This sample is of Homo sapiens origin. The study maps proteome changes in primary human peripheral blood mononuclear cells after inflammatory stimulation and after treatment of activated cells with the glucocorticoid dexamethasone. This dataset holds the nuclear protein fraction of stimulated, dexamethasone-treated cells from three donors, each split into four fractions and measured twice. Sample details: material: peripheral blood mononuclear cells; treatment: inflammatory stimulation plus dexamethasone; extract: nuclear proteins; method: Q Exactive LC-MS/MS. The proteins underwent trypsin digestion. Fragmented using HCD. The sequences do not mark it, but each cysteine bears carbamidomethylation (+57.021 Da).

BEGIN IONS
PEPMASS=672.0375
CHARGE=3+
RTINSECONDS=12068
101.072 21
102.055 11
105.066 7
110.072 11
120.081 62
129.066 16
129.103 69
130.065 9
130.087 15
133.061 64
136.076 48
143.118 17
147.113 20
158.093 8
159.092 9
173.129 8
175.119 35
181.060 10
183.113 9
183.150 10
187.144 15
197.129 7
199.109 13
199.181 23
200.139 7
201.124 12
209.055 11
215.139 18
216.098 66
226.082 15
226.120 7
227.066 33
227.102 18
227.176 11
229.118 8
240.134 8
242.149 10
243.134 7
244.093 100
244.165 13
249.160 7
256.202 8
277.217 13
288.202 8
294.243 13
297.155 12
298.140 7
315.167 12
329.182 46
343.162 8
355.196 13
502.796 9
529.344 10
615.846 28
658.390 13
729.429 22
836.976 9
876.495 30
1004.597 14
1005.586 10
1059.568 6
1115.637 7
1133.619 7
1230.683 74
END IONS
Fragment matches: 244.093 = b2, 1230.683 = y10, 216.098 = a2, 120.081 = Imm-F, 329.182 = internal SQL, 175.119 = y1, 227.066 = b2-NH3, 876.495 = y7, 615.846 = y10++, 199.181 = internal LL-CO, 729.429 = y6, 101.072 = Imm-Q, 227.102 = internal PE, 226.082 = b2-H2O, 1004.597 = y8, 658.390 = y5, 199.109 = internal PE-CO, 355.196 = internal PEK, 315.167 = a3, 102.055 = Imm-E, 227.176 = internal LL, 529.344 = y4, 242.149 = internal QL, 502.796 = y8++, 343.162 = b3, 288.202 = y2, 158.093 = y1-NH3, 1115.637 = y9-H2O, 1133.619 = y9
Candidate: N[+0.9840]QVSQLLPEKFAEQLIR, 65% or NQ[+0.9840]VSQLLPEKFAEQLIR, 35%
Protein: Deoxynucleoside triphosphate triphosphohydrolase SAMHD1 (SAMHD1, Q9Y3Z3)
Protein positions: 535-551